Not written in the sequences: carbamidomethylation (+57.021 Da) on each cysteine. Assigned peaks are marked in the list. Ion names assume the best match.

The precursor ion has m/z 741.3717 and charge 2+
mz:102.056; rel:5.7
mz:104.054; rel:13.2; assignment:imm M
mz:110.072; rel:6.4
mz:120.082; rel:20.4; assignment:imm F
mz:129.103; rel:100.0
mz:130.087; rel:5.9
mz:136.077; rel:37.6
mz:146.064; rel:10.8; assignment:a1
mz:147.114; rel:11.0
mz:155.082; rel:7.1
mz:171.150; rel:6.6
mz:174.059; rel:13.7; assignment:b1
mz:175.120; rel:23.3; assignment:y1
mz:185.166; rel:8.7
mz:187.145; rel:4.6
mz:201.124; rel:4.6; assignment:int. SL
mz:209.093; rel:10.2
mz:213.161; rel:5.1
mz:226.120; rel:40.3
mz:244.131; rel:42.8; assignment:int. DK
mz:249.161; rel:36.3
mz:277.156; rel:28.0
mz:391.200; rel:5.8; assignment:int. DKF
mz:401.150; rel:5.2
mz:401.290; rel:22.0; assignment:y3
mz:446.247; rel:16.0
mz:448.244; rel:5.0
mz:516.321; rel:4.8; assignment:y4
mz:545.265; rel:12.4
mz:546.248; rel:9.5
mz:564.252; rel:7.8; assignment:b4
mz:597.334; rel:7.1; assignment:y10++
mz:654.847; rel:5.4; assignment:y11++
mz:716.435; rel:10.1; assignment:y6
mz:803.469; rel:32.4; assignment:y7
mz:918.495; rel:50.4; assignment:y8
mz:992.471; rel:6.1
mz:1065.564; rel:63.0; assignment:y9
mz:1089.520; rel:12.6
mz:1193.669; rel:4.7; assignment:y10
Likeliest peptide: (ac)-MDKFDSSLDLIR
Confidence: confident
Mods: acetylation on the N-terminus
Formula: C64H104N16O22S
Error: +3.8 ppm
Share of listed intensity explained: 47%
Bond coverage: 9 of 11
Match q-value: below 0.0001
From protein: F-actin-capping protein subunit beta (CAALFM_C401950WA, Q5AMP9)
Position in protein: 1-12
Organism: Candida albicans
Residues the ladder does not order: S7-L8

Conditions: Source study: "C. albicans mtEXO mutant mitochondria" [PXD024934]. The sample was taken from Candida albicans. Recorded for this sample: material: isolated mitochondria; extract: FASP trypsin digest. Protease: trypsin. Data were collected with HCD fragmentation on LTQ Orbitrap Elite.